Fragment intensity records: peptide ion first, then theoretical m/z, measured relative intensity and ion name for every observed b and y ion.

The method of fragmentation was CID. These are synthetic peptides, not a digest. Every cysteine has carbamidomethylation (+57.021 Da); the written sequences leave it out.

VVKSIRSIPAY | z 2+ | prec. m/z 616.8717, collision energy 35
182.081 1 y1
199.144 2 b2
253.118 2 y2
327.239 1 b3
350.171 41 y3
414.271 3 b4
442.290 2 b8 2+
453.756 2 y8 2+
463.255 2 y4
490.816 5 b9 2+
517.803 72 y9 2+
526.335 23 b10 2+
527.355 11 b5
567.338 9 y10 2+
683.456 3 b6
706.388 5 y6
770.488 2 b7
819.472 7 y7
883.572 100 b8
906.504 32 y8
1034.599 14 y9
1051.662 4 b10

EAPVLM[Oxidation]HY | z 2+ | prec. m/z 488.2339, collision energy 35
182.081 60 y1
201.087 6 b2
290.133 1 y4 2+
298.140 1 b3
319.140 7 y2
339.668 2 y5 2+
388.194 100 y6 2+
397.208 37 b4
397.697 50 b7 2+
423.713 27 y7 2+
466.175 67 y3
510.292 2 b5
579.260 34 y4
657.328 3 b6
678.328 5 y5
775.381 24 y6
794.387 55 b7
846.418 5 y7

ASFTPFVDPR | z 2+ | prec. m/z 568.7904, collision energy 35
175.119 2 y1
272.172 67 y2
306.145 2 b3
365.698 10 y6 2+
387.199 8 y3
407.193 41 b4
416.222 6 y7 2+
486.267 3 y4
489.756 12 y8 2+
504.245 2 b5
533.272 1 y9 2+
633.336 3 y5
651.314 2 b6
730.388 100 y6
750.382 8 b7
831.436 12 y7
865.409 43 b8
978.504 3 y8

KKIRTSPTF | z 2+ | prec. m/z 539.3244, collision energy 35
166.086 4 y1
257.197 4 b2
267.134 5 y2
354.687 1 y6 2+
364.187 24 y3
370.281 3 b3
406.261 13 b7 2+
451.219 4 y4
456.785 100 b8 2+
475.277 80 y8 2+
526.382 8 b4
627.430 5 b5
708.367 14 y6
714.462 19 b6
821.452 64 y7
912.562 4 b8
949.547 49 y8

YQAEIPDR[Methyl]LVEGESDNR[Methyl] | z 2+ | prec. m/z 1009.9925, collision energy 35
292.129 2 b2
303.178 25 y2
363.166 2 b3
492.209 5 b4
505.237 10 y4
601.810 41 y10 2+
605.293 5 b5
634.279 1 y5
659.323 2 y11 2+
691.301 31 y6
693.357 1 b12 2+
707.850 7 y12 2+
764.392 38 y13 2+
817.373 3 b7
820.343 8 y7
828.913 4 y14 2+
858.907 2 b15 2+
864.432 6 y15 2+
915.929 1 b16 2+
919.412 7 y8
928.461 3 y16 2+
987.489 8 b8
1032.496 7 y9
1100.573 2 b9
1199.642 6 b10
1202.612 8 y10
1328.684 42 b11
1385.706 3 b12
1514.749 19 b13
1601.781 4 b14
1716.807 100 b15
1830.850 6 b16

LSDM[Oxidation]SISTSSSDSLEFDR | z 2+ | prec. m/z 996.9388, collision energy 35
437.214 11 y3
463.186 7 b4
550.218 5 b5
566.257 16 y4
622.276 2 y11 2+
663.302 10 b6
665.792 3 y12 2+
679.341 8 y5
722.334 2 y13 2+
750.334 6 b7
766.373 19 y6
839.367 7 y15 2+
851.382 11 b8
881.400 20 y7
896.881 10 y16 2+
938.414 9 b9
940.397 6 y17 2+
968.432 26 y8
1025.446 1 b10
1055.464 32 y9
1142.496 38 y10
1227.505 6 b12
1243.544 36 y11
1314.537 3 b13
1330.576 100 y12
1427.621 2 b14
1443.660 10 y13
1530.692 12 y14
1556.663 7 b15
1677.727 2 y15
1703.732 2 b16
1818.759 3 b17

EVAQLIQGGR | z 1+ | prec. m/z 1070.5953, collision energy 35
417.220 6 y4
428.214 5 b4
530.305 6 y5
541.298 17 b5
643.389 11 y6
654.382 12 b6
771.447 8 y7
782.441 4 b7
839.462 2 b8
842.484 11 y8
896.484 3 b9
941.553 100 y9

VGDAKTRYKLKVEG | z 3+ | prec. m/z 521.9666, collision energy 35
157.097 2 b2
205.082 1 y2
272.124 6 b3
304.150 2 y3
337.216 1 y6 2+
343.161 3 b4
364.706 4 b7 2+
418.747 3 y7 2+
432.245 29 y4
446.238 3 b8 2+
471.256 8 b5
510.285 19 b9 2+
545.329 8 y5
547.322 18 y9 2+
566.827 3 b10 2+
572.304 3 b6
611.369 19 y10 2+
630.875 13 b11 2+
646.888 35 y11 2+
673.424 5 y6
680.409 16 b12 2+
704.401 42 y12 2+
728.405 2 b7
732.912 100 y13 2+
744.930 2 b13 2+
836.488 2 y7

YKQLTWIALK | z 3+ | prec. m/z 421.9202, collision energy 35
147.113 5 y1
166.121 1 y3 2+
210.616 2 b3 2+
222.663 15 y4 2+
260.197 9 y2
267.158 3 b4 2+
292.166 5 b2
315.702 44 y5 2+
317.682 62 b5 2+
331.234 64 y3
366.226 18 y6 2+
410.721 40 b6 2+
444.318 71 y4
467.263 17 b7 2+
486.797 8 y8 2+
502.782 8 b8 2+
533.308 16 b4
550.845 13 y9 2+
559.324 8 b9 2+
630.397 100 y5
634.356 22 b5
731.445 11 y6
820.435 9 b6

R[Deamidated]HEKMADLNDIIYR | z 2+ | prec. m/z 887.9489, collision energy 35
338.182 1 y2
451.266 1 y3
564.350 5 y4
740.877 2 y12 2+
793.420 1 y6
800.893 3 b13 2+
809.406 100 y13 2+
869.393 4 b7
906.504 9 y7
1021.531 2 y8
1092.568 4 y9
1211.547 1 b10
1223.609 5 y10
1351.704 4 y11
1480.746 3 y12

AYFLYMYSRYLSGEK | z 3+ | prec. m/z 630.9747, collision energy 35
235.108 5 b2
382.176 4 b3
420.209 2 y4
426.732 1 y7 2+
470.248 2 y8 2+
495.260 3 b4
533.293 1 y5
551.780 3 y9 2+
598.284 3 b9 2+
617.300 3 y10 2+
658.324 1 b5
696.356 4 y6
698.832 14 y11 2+
736.358 2 b11 2+
755.374 20 y12 2+
828.908 100 y13 2+
910.440 2 y14 2+

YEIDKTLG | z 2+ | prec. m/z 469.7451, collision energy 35
189.123 1 y2
293.113 65 b2
406.197 9 b3
418.266 22 y4
432.229 17 b7 2+
521.224 3 b4
533.293 20 y5
646.377 100 y6
649.319 2 b5
750.367 5 b6
775.420 4 y7
863.451 1 b7